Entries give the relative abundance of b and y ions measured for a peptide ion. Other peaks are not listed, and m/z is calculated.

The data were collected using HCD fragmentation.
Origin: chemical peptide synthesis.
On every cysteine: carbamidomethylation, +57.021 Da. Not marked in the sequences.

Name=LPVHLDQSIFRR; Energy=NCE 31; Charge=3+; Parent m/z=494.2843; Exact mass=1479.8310
# | Ion m/z | Abund (%) | Ion
:--- | :--- | :--- | :---
1 | 175.1190 | 9 | y1
2 | 211.1441 | 12 | b2
3 | 310.2125 | 2 | b3
4 | 403.7352 | 23 | y6^2
5 | 447.2714 | 3 | b4
6 | 461.2487 | 13 | y7^2
7 | 478.2885 | 3 | y3
8 | 517.7907 | 40 | y8^2
9 | 586.3202 | 100 | y9^2
10 | 635.8544 | 57 | y10^2
11 | 675.3824 | 3 | b6
12 | 684.3807 | 47 | y11^2
13 | 806.4631 | 7 | y6
14 | 1034.5741 | 2 | y8
//

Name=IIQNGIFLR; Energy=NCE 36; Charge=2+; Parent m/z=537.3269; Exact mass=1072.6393
# | Ion m/z | Abund (%) | Ion
:--- | :--- | :--- | :---
1 | 175.1190 | 36 | y1
2 | 227.1754 | 16 | b2
3 | 288.2030 | 8 | y2
4 | 435.2714 | 32 | y3
5 | 548.3555 | 6 | y4
6 | 605.3770 | 30 | y5
7 | 719.4199 | 63 | y6
8 | 847.4785 | 100 | y7
9 | 960.5625 | 10 | y8
//

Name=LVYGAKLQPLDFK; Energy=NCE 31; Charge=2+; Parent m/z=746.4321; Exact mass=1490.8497
# | Ion m/z | Abund (%) | Ion
:--- | :--- | :--- | :---
1 | 147.1128 | 29 | y1
2 | 213.1598 | 50 | b2
3 | 294.1812 | 100 | y2
4 | 376.2231 | 4 | b3
5 | 409.2082 | 23 | y3
6 | 433.2445 | 7 | b4
7 | 485.7896 | 1 | b9^2
8 | 494.7949 | 4 | y8^2
9 | 504.2816 | 30 | b5
10 | 522.2922 | 3 | y4
11 | 530.3135 | 4 | y9^2
12 | 558.8242 | 14 | y10^2
13 | 599.8452 | 2 | b11^2
14 | 619.3450 | 61 | y5
15 | 632.3766 | 7 | b6
16 | 640.3559 | 82 | y11^2
17 | 673.3793 | 2 | b12^2
18 | 689.8901 | 16 | y12^2
19 | 745.4607 | 13 | b7
20 | 747.4036 | 8 | y6
21 | 860.4876 | 19 | y7
22 | 873.5193 | 18 | b8
23 | 970.5720 | 3 | b9
24 | 988.5826 | 13 | y8
25 | 1059.6198 | 6 | y9
26 | 1083.6561 | 3 | b10
27 | 1116.6411 | 19 | y10
28 | 1198.6830 | 16 | b11
29 | 1279.7045 | 26 | y11
30 | 1345.7515 | 1 | b12
//

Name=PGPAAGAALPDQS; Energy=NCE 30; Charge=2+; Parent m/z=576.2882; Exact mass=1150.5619
# | Ion m/z | Abund (%) | Ion
:--- | :--- | :--- | :---
1 | 106.0499 | 14 | y1
2 | 155.0815 | 20 | b2
3 | 234.1084 | 18 | y2
4 | 323.1714 | 20 | b4
5 | 394.2085 | 21 | b5
6 | 446.1881 | 78 | y4
7 | 451.2299 | 7 | b6
8 | 522.2671 | 17 | b7
9 | 559.2722 | 13 | y5
10 | 593.3042 | 68 | b8
11 | 706.3882 | 100 | b9
12 | 803.4410 | 5 | b10
13 | 918.4680 | 12 | b11
//

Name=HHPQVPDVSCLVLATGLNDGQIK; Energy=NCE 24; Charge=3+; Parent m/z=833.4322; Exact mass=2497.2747
# | Ion m/z | Abund (%) | Ion
:--- | :--- | :--- | :---
1 | 147.1128 | 9 | y1
2 | 260.1969 | 8 | y2
3 | 275.1251 | 15 | b2
4 | 388.2554 | 3 | y3
5 | 445.2769 | 9 | y4
6 | 455.7301 | 5 | b8^2
7 | 473.2536 | 3 | y9^2
8 | 499.2462 | 5 | b9^2
9 | 500.2365 | 2 | b4
10 | 560.3038 | 6 | y5
11 | 565.3142 | 3 | y11^2
12 | 579.2615 | 23 | b10^2
13 | 599.3049 | 17 | b5
14 | 614.8484 | 2 | y12^2
15 | 635.8035 | 65 | b11^2
16 | 674.3468 | 31 | y6
17 | 685.3377 | 100 | b12^2
18 | 741.8798 | 54 | b13^2
19 | 777.3983 | 49 | b14^2
20 | 787.4308 | 17 | y7
21 | 811.3846 | 2 | b7
22 | 827.9221 | 20 | b15^2
23 | 844.4523 | 68 | y8
24 | 856.4329 | 8 | b16^2
25 | 910.4530 | 8 | b8
26 | 912.9749 | 3 | b17^2
27 | 945.5000 | 65 | y9
28 | 1016.5371 | 55 | y10
29 | 1120.0498 | 3 | b21^2
30 | 1129.6212 | 34 | y11
31 | 1157.5156 | 5 | b10
32 | 1176.5919 | 3 | b22^2
33 | 1228.6896 | 12 | y12
34 | 1270.5997 | 6 | b11
35 | 1341.7737 | 2 | y13
36 | 1369.6681 | 6 | b12
37 | 1482.7522 | 2 | b13
//

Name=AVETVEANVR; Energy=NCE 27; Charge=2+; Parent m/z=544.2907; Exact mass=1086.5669
# | Ion m/z | Abund (%) | Ion
:--- | :--- | :--- | :---
1 | 171.1128 | 68 | b2
2 | 175.1190 | 6 | y1
3 | 274.1874 | 4 | y2
4 | 300.1554 | 17 | b3
5 | 344.1928 | 7 | y6^2
6 | 388.2303 | 13 | y3
7 | 394.7167 | 2 | y7^2
8 | 401.2031 | 17 | b4
9 | 459.2674 | 36 | y4
10 | 500.2715 | 5 | b5
11 | 508.7722 | 1 | y9^2
12 | 588.3100 | 100 | y5
13 | 629.3141 | 1 | b6
14 | 687.3784 | 49 | y6
15 | 788.4261 | 76 | y7
16 | 917.4687 | 88 | y8
//